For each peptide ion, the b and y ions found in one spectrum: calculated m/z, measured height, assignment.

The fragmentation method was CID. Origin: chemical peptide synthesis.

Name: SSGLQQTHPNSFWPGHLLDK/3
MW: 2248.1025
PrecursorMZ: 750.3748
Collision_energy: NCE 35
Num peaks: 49
232.093 3 b3
244.658 2 y4++
262.140 3 y2
313.187 2 y5++
345.177 6 b4
375.224 5 y3
390.224 29 y7++
420.204 6 b8++
468.730 2 b9++
473.235 7 b5
483.264 14 y8++
488.308 6 y4
525.752 3 b10++
556.798 2 y9++
569.268 2 b11++
600.314 12 y10++
601.294 6 b6
625.367 12 y5
642.802 8 b12++
657.336 8 y11++
682.388 9 y6
702.342 5 b7
705.862 46 y12++
735.842 37 b13++
774.391 19 y13++
779.441 100 y7
784.368 3 b14++
812.879 3 b15++
824.915 44 y14++
839.401 16 b8
881.408 19 b16++
888.944 23 y15++
936.453 8 b9
937.950 7 b17++
952.974 71 y16++
965.520 25 y8
994.492 13 b18++
1009.516 17 y17++
1038.026 82 y18++
1050.496 4 b10
1052.006 12 b19++
1081.542 5 y19++
1112.589 5 y9
1137.528 2 b11
1199.621 4 y10
1284.597 8 b12
1313.664 2 y11
1410.716 5 y12
1470.676 6 b13

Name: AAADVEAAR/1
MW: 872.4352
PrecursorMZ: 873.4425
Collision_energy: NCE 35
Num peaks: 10
317.193 13 y3
329.146 2 b4
428.214 2 b5
446.236 2 y4
545.304 100 y5
557.257 5 b6
628.294 5 b7
660.331 6 y6
699.331 4 b8
731.368 3 y7

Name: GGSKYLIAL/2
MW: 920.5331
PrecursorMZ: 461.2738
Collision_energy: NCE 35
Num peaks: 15
132.102 6 y1
203.139 55 y2
316.223 13 y3
330.177 4 b4
360.208 2 b7++
395.727 54 b8++
404.252 4 y7++
429.307 3 y4
493.241 2 b5
592.370 4 y5
606.325 19 b6
719.409 100 b7
720.465 30 y6
790.446 89 b8
807.497 2 y7

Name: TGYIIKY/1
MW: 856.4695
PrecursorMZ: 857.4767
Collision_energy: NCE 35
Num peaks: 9
310.176 19 y2
322.140 59 b3
423.260 21 y3
435.224 100 b4
536.344 6 y4
548.308 94 b5
676.403 19 b6
699.408 5 y5
756.429 2 y6

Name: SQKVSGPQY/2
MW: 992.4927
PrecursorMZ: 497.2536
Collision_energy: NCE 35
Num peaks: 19
182.081 24 y1
216.098 30 b2
222.134 1 b4++
310.140 3 y2
342.687 3 b7++
344.193 12 b3
389.708 8 y7++
406.717 100 b8++
407.193 29 y3
443.261 26 b4
453.738 3 y8++
464.214 43 y4
530.293 44 b5
551.246 24 y5
587.315 12 b6
650.314 19 y6
684.367 4 b7
778.409 66 y7
812.426 38 b8

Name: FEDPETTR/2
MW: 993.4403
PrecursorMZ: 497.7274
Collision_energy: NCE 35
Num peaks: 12
276.167 3 y2
277.118 39 b2
302.158 2 y5++
377.214 3 y3
392.145 36 b3
489.198 9 b4
506.257 2 y4
603.310 59 y5
618.241 2 b5
718.337 100 y6
719.288 25 b6
847.379 4 y7

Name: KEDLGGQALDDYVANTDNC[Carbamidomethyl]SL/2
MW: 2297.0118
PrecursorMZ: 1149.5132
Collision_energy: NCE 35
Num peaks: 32
486.256 1 b4
493.208 3 y4
543.277 3 b5
608.234 3 y5
709.282 8 y6
728.357 6 b7
795.376 1 b15++
799.394 9 b8
823.325 18 y7
845.900 1 b16++
894.362 31 y8
903.413 4 b17++
912.479 20 b9
960.435 10 b18++
993.431 10 y9
1027.505 20 b10
1040.450 18 b19++
1083.966 100 b20++
1271.521 4 y11
1305.596 19 b12
1386.548 11 y12
1404.664 55 b13
1475.701 33 b14
1499.632 8 y13
1570.669 5 y14
1589.744 15 b15
1698.728 2 y15
1755.749 2 y16
1805.819 6 b17
1812.771 4 y17
1919.862 3 b18
1925.854 1 y18

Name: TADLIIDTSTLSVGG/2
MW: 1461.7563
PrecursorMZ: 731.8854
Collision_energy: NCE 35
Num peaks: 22
232.129 2 y3
288.119 5 b3
319.161 30 y4
401.203 13 b4
432.245 5 y5
514.287 43 b5
533.293 10 y6
620.325 32 y7
627.371 100 b6
721.373 27 y8
742.398 15 b7
836.400 98 y9
843.446 33 b8
930.478 13 b9
949.484 65 y10
1031.526 7 b10
1062.568 8 y11
1144.610 90 b11
1175.652 3 y12
1231.642 18 b12
1290.679 5 y13
1330.710 5 b13

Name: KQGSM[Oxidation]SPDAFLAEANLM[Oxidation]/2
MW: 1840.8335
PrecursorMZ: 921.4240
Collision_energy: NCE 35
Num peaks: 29
279.137 8 y2
393.180 9 y3
464.217 15 y4
548.250 5 b5
593.260 15 y5
625.298 3 b12++
635.282 11 b6
664.297 20 y6
689.819 3 b13++
725.338 3 b14++
732.334 2 b7
777.381 20 y7
782.359 17 b15++
838.901 100 b16++
847.361 16 b8
995.487 8 y9
1065.467 35 b10
1110.514 1 y10
1178.551 41 b11
1207.566 13 y11
1249.588 39 b12
1294.598 6 y12
1378.631 34 b13
1441.634 1 y13
1449.668 25 b14
1528.666 2 y14
1563.711 16 b15
1585.687 4 y15
1676.795 3 b16

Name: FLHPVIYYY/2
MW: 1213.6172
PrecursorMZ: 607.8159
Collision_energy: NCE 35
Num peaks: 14
182.081 17 y1
345.145 50 y2
398.219 14 b3
435.747 12 b7++
477.740 1 y7++
495.271 2 b4
508.208 36 y3
517.279 97 b8++
594.340 7 b5
621.292 3 y4
707.424 56 b6
817.413 6 y6
870.487 73 b7
1033.551 100 b8